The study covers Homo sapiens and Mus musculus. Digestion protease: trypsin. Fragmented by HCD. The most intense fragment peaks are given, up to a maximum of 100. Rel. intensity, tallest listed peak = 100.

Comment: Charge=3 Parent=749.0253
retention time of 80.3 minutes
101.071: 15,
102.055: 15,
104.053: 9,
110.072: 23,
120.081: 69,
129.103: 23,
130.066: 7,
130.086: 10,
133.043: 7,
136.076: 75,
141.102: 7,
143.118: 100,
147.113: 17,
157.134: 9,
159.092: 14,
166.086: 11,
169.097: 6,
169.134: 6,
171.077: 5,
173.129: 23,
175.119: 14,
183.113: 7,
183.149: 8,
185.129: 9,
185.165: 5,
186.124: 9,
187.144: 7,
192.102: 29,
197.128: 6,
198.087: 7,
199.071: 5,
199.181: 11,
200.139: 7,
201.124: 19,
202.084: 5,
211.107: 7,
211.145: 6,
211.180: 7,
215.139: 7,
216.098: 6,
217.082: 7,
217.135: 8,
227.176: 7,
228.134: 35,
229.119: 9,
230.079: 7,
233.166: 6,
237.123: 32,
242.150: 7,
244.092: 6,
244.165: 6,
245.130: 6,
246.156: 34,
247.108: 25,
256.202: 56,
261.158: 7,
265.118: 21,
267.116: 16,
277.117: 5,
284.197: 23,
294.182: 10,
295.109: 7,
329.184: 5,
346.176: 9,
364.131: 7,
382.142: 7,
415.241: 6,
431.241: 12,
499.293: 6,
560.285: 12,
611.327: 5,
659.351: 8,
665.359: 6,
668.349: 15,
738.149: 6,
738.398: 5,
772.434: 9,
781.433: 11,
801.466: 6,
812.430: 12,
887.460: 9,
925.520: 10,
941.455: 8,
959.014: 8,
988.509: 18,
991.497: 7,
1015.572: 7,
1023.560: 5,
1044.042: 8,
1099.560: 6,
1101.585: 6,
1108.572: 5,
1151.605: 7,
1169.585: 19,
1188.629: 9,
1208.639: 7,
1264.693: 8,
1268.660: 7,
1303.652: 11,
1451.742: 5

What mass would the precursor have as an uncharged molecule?
2244.054 Da, which is the difference m/z − 1.00728 multiplied by 3.

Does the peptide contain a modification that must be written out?
No, there is none to report.

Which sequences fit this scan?
- YTVGGSETFDSLTDLVEHFK, confident

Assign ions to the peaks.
[(102.06, "immonium E"), (110.07, "immonium H"), (120.08, "immonium F"), (129.10, "y1-H2O"), (130.09, "y1-NH3"), (136.08, "immonium Y"), (147.11, "y1"), (202.08, "internal GGS"), (237.12, "a2"), (247.11, "b2-H2O"), (265.12, "b2"), (294.18, "y2"), (346.18, "b3-H2O"), (431.24, "y3"), (560.29, "y4"), (659.35, "y5"), (772.43, "y6"), (887.46, "y7"), (941.46, "y17++"), (988.51, "y8"), (1101.59, "y9"), (1188.63, "y10"), (1303.65, "y11")]

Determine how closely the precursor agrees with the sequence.
Theoretical m/z 749.0268; mass error -2.0 ppm.

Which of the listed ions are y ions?
y1, y2, y3, y4, y5, y6, y7, y8, y9, y10, y11 and y17.